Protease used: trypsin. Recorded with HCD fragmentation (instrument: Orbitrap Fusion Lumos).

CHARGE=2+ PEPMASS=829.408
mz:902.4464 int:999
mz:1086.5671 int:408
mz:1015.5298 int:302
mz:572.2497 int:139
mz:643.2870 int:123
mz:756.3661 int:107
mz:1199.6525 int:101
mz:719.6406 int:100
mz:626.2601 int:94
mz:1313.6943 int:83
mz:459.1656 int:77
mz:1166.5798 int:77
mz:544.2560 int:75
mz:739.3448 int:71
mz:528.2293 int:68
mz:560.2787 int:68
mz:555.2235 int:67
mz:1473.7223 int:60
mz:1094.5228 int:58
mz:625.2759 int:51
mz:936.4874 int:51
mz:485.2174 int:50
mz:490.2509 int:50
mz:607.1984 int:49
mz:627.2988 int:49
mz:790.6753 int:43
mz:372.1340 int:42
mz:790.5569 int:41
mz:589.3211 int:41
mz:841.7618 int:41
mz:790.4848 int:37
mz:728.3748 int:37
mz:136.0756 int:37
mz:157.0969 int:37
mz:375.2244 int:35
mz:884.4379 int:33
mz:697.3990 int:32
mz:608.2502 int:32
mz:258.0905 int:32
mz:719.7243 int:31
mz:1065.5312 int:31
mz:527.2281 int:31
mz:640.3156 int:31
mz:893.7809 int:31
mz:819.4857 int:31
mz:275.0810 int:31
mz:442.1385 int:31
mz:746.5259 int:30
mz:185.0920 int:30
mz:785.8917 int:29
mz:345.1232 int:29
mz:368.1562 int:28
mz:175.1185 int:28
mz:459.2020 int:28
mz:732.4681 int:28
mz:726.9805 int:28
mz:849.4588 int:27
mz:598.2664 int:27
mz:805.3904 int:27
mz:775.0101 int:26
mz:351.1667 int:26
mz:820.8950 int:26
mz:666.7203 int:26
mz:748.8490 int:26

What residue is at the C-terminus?
K (lysine).

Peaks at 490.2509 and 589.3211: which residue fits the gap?
It works out to 99.0702, which fits valine (V) (residue mass 99.0684).

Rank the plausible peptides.
SPC[Carbamidomethyl]NLAIPSEVDVEK
Match confidence: confident, 99%
Competing matches: none found

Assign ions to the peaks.
m/z 375.2244: y3
m/z 490.2509: y4
m/z 589.3211: y5
m/z 805.3904: y7
m/z 902.4464: y8
m/z 1015.5298: y9
m/z 1086.5671: y10
m/z 1199.6525: y11
m/z 1313.6943: y12
m/z 1473.7223: y13
m/z 785.8917: y14²⁺
m/z 185.0920: b2
m/z 345.1232: b3
m/z 459.1656: b4
m/z 572.2497: b5
m/z 643.2870: b6
m/z 756.3661: b7
m/z 884.4379: y8-H2O
m/z 442.1385: b4-NH3
m/z 555.2235: b5-NH3
m/z 625.2759: b6-H2O
m/z 626.2601: b6-NH3
m/z 739.3448: b7-NH3
m/z 157.0969: a2
m/z 544.2560: a5
m/z 728.3748: a7
m/z 820.8950: precursor-NH3²⁺
m/z 258.0905: int(PC[Carbamidomethyl])
m/z 275.0810: int(C[Carbamidomethyl]N)
m/z 372.1340: int(PC[Carbamidomethyl]N)
m/z 459.2020: int(C[Carbamidomethyl]NLA)
m/z 485.2174: int(PC[Carbamidomethyl]NL)
m/z 528.2293: int(PSEVD)
m/z 627.2988: int(PSEVDV)
Apparently also in the isolation window: TGGYLTESGYVNLQR (2+), giving y1 175.1185, y7 849.4588, y8 936.4874, y9 1065.5312, y10 1166.5798